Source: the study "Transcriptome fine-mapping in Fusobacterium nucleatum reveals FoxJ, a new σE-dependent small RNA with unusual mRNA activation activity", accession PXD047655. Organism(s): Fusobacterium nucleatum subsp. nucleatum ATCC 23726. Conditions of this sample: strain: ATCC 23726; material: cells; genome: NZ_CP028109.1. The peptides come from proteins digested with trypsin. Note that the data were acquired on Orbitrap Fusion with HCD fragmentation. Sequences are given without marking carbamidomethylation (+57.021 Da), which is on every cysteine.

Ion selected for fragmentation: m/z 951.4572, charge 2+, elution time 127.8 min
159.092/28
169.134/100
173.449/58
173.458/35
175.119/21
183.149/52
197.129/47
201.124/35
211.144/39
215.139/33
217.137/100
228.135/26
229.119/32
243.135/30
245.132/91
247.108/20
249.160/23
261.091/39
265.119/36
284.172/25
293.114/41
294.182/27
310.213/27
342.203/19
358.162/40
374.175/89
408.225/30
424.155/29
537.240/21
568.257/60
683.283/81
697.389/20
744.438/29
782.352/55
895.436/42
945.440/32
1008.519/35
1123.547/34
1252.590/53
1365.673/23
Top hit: LMEYIEDLLVDCNFK
Confidence in the match: confident
PTMs: only the fixed ones; Theoretical neutral mass: 1900.8951 Da; Error: +2.5 ppm; Bond coverage: 12 of 14; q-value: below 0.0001; Source protein: Glycosyltransferase, group 2 family protein (HMPREF0397_0557, D5RBH2); Taxon: Fusobacterium nucleatum
Identified fragments: 201.124 DL-28 internal, 215.139 IE-28 internal, 217.137 a2, 229.119 DL internal, 243.135 IE internal, 245.132 b2, 261.091 ME internal, 265.119 EY-28 internal, 293.114 EY internal, 294.182 y2, 342.203 DLL internal, 358.162 IED internal, 374.175 b3, 408.225 y3, 424.155 MEY internal, 537.240 b4, 568.257 y4, 683.283 y5, 782.352 y6, 895.436 y7, 1008.519 y8, 1123.547 y9, 1252.590 y10, 1365.673 y11